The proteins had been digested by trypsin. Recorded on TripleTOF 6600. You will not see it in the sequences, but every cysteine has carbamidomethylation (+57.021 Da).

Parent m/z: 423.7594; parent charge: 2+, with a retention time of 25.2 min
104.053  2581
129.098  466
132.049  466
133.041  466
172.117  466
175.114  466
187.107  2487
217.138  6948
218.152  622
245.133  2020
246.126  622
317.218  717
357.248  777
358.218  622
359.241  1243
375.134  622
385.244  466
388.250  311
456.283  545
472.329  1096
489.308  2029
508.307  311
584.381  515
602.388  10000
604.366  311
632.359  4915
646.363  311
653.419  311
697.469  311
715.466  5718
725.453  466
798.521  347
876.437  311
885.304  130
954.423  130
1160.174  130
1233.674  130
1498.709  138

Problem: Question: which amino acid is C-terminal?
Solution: Lysine (K).

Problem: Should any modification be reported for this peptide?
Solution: None.

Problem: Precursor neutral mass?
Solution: It is 845.504 Da, since (m/z − 1.00728) × 2 gives that value.

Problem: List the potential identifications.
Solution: MLLTAVAK
Confidence: 99%
Competing matches: none in contention

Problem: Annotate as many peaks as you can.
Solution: immonium M (104.053), a2 (217.138), y2 (218.152), b2 (245.133), y3 (317.218), b3 (358.218), int LTAV (385.244), y4 (388.250), y5 (489.308), y6-H2O (584.381), y6 (602.388), y7-H2O (697.469), y7 (715.466)

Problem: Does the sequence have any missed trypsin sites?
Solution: Zero.

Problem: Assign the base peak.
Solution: m/z 602.388 is identified as y6, representing the last 6 residues (LTAVAK), charge 1+.